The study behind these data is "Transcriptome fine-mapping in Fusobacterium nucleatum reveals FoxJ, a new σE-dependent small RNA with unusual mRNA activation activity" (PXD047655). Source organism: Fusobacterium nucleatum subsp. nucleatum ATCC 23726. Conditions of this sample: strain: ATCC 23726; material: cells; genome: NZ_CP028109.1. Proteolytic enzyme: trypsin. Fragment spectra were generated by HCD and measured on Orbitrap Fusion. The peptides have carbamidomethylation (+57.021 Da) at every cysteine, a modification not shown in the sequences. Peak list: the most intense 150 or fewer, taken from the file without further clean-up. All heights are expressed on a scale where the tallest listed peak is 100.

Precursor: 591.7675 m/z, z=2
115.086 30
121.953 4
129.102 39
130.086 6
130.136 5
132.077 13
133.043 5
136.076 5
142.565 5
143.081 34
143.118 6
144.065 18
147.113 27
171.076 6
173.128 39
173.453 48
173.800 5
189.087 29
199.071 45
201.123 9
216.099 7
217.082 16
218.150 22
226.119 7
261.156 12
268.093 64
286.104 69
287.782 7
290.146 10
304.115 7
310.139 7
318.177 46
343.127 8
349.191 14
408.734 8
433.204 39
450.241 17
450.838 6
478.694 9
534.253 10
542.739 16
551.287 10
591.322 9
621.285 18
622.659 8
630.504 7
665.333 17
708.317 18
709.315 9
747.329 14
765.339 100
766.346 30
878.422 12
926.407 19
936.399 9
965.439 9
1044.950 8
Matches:
#1 AANCTNTTMAK - 99%
Molecular formula: C45H79N15O18S2
Calculated mass: 1181.5169 Da
Precursor mass error: +3.0 ppm
Backbone bonds with an ion: 8 of 10
Stretches of unproven order: C4-T5
Ions assigned:
115.086,a2+
129.102,y1-H2O+
130.086,y1-NH3+
133.043,Imm-C(cam)
143.081,b2+
147.113,y1+
201.123,y2-NH3+
218.150,y2+
349.191,y3+
450.241,y4+
551.287,y5+
665.333,y6+
926.407,y8+